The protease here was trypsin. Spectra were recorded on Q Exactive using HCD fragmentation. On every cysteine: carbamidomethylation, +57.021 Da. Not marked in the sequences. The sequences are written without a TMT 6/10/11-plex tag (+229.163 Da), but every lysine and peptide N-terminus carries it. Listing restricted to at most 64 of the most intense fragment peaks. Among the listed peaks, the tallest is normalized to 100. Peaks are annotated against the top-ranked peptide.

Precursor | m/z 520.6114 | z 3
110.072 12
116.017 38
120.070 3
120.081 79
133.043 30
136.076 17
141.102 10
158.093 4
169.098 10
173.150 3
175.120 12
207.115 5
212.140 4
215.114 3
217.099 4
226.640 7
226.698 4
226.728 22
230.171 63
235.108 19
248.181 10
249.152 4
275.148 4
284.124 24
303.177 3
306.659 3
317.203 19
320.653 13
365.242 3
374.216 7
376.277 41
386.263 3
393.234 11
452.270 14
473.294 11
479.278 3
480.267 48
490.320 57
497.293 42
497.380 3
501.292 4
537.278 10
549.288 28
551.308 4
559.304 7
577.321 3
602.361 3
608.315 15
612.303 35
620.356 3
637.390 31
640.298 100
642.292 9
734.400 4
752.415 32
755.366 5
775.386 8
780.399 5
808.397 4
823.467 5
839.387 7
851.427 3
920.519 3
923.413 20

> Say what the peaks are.
120.081 (imm(F)), 133.043 (imm(C(cam))), 136.076 (imm(Y)), 141.102 (int. PA-CO), 169.098 (int. PA), 230.171 (tag ion), 284.124 (int. PAD), 317.203 (b1+), 376.277 (y1+), 452.270 (a2+), 473.294 (y2-NH3+), 480.267 (b2+), 490.320 (y2+), 612.303 (a3+), 620.356 (y3-NH3+), 637.390 (y3+), 640.298 (b3+), 734.400 (y4-H2O+), 752.415 (y4+), 780.399 (parent++), 808.397 (b5+), 923.413 (b6+)

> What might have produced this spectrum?
SYCPADFNK
Certainty: very strong

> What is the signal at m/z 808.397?
The m/z 808.397 peak is b5+, meaning the first 5 residues (SYCPA), charge 1+.

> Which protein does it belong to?
Glutamyl-tRNA reductase-binding protein, chloroplastic (GLUTRBP, Q9LU39), residues 290 to 298 (shared; other genes: 2).